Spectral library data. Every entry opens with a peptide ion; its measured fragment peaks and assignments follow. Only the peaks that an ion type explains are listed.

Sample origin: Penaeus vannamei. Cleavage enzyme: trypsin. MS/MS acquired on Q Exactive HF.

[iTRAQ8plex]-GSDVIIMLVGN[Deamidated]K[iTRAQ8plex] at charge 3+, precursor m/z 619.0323
  104.053;328 "immonium M"
  217.136;98 "int. IM-CO"
  245.132;101 "int. IM"
  451.314;999 "y1"
  564.290;201 "b3"
  566.346;208 "y2"
  623.364;653 "y3"
  663.359;480 "b4"
  722.434;241 "y4"
  776.443;848 "b5"
  889.528;522 "b6"
  1020.567;256 "b7"
ID confidence: 99%

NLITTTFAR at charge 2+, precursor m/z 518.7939
  175.119;157 "y1"
  200.139;999 "a2"
  228.134;320 "b2"
  341.218;110 "b3"
  494.272;59 "y4"
  595.319;137 "y5"
  696.367;533 "y6"
  809.451;416 "y7"
ID confidence: 99%

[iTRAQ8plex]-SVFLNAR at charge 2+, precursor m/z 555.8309
  158.094;239 "y1-NH3"
  175.119;999 "y1"
  305.209;234 "cleaved tag"
  343.171;180 "y3-NH3"
  392.242;243 "b1"
  491.310;249 "b2"
  546.829;201 "parent-H2O^2"
  620.347;328 "y5"
  638.380;267 "b3"
  719.423;218 "y6"
ID confidence: 95%